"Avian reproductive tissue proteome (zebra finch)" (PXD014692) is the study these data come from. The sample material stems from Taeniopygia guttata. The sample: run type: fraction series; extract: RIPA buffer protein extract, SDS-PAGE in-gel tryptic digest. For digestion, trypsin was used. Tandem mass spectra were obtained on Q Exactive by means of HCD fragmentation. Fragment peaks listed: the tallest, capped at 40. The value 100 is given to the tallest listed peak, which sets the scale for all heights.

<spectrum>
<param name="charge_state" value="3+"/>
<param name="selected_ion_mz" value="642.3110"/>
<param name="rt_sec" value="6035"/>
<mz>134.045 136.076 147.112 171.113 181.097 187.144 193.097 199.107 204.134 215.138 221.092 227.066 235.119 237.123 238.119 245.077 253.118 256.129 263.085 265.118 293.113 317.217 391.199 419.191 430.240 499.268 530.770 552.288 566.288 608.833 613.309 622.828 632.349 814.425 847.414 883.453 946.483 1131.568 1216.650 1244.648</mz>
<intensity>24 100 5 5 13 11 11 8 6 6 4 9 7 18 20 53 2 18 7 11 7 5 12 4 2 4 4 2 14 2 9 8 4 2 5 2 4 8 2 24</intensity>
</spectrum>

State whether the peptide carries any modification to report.
Negative.

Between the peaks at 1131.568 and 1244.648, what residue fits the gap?
For a gap of 113.080, the match is leucine or isoleucine (L/I), with residue mass 113.084.

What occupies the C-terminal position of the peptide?
The residue is aspartate (D).

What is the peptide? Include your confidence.
1) TLFHNPHVNALPTGYED - secure

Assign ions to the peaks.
{"134.045": "y1 +D", "263.085": "y2 +E", "215.138": "b2 +TL", "499.268": "b4 +FH", "613.309": "b5 +N", "847.414": "b7 +PH", "946.483": "b8 +V", "530.770": "b9++ +N", "1131.568": "b10 +A", "566.288": "b10++", "1244.648": "b11 +L", "622.828": "b11++", "245.077": "y2-H2O", "187.144": "a2", "1216.650": "a11", "171.113": "PT-CO internal", "181.097": "PT-H2O internal", "193.097": "GY-CO internal", "199.107": "PT internal", "221.092": "GY internal", "235.119": "PH internal", "238.119": "PTG-H2O internal", "256.129": "PTG internal", "265.118": "YE-CO internal", "293.113": "YE internal", "419.191": "PTGY internal", "632.349": "PHVNAL internal", "136.076": "imm. Y"}

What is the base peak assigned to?
Ion imm. Y is the peak at m/z 136.076: the immonium ion of tyrosine.

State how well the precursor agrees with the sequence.
The m/z calculates to 642.3111, so the error is -0.2 ppm.

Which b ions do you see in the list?
b2, b4, b5, b7, b8, b9, b10 and b11.